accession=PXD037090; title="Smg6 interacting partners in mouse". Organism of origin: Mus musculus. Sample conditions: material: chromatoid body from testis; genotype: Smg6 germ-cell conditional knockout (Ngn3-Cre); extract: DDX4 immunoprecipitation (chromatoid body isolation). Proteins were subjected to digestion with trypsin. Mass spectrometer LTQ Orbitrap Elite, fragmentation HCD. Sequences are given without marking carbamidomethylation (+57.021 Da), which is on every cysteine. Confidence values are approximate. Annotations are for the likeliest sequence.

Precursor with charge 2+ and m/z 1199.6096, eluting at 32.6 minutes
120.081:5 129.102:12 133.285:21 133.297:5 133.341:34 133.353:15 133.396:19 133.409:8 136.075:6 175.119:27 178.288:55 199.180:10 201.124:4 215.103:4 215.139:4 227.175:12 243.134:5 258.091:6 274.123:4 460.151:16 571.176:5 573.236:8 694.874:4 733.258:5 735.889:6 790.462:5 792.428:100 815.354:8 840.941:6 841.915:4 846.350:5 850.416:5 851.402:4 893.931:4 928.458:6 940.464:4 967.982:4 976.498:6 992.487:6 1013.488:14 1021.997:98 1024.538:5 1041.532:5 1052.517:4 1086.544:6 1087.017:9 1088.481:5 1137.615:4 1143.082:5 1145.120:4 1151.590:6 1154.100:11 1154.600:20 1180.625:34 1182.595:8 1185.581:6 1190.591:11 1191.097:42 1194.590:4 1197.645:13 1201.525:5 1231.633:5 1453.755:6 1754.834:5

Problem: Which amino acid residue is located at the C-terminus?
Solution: Arginine, symbol R.

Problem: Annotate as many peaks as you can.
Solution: 120.081 -> immonium F; 136.075 -> immonium Y; 175.119 -> y1; 199.180 -> a2; 215.139 -> LE-28 internal; 227.175 -> b2; 243.134 -> LE internal; 258.091 -> PC internal; 274.123 -> LC internal; 460.151 -> PCSD internal; 573.236 -> PCSDL internal; 735.889 -> y11^2+; 790.462 -> y6; 792.428 -> y12^2+; 815.354 -> b7; 840.941 -> y13-18^2+; 928.458 -> b8; 1013.488 -> y16-17^2+; 1021.997 -> y16^2+; 1086.544 -> y17^2+; 1088.481 -> b9; 1143.082 -> y18^2+; 1180.625 -> y9-17; 1190.591 -> parent-18^2+; 1191.097 -> parent-17^2+; 1197.645 -> y9; 1453.755 -> y11-17

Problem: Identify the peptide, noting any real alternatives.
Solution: ILEPCSDLCIPFYNVVFRR
Confidence: 0.99

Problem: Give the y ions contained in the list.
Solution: y1, y6, y9, y11, y12, y16, y17 and y18.